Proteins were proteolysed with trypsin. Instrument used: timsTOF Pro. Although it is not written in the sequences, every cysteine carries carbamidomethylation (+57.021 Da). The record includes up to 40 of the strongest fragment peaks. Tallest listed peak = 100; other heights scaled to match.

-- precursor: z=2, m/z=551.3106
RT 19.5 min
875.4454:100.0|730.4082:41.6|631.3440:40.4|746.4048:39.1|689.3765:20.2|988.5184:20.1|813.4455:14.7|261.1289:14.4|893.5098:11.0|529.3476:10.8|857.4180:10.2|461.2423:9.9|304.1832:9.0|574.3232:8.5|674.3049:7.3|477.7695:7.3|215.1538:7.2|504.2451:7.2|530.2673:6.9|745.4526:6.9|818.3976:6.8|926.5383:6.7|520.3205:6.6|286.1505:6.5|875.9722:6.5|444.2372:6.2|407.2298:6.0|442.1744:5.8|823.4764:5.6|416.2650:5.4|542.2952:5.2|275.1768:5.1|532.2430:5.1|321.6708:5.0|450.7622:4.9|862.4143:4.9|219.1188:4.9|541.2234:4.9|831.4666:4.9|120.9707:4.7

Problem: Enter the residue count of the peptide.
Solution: Its length is 10 residues.

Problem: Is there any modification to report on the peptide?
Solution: The answer is no.

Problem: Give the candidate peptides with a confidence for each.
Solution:
#1 LIEGCLIAGR (confidence 0.99)

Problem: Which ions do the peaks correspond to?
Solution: y8 (875.4454); y7 (746.4048); y6 (689.3765); y9 (988.5184); y5 (529.3476); y8-H2O (857.4180); y3-NH3 (286.1505); y4 (416.2650); parent-H2O++ (542.2952)

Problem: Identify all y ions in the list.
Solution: y4, y5, y6, y7, y8 and y9.

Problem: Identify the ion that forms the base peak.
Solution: mz=875.4454; ion=y8; description=the last 8 residues (EGCLIAGR), charge 1+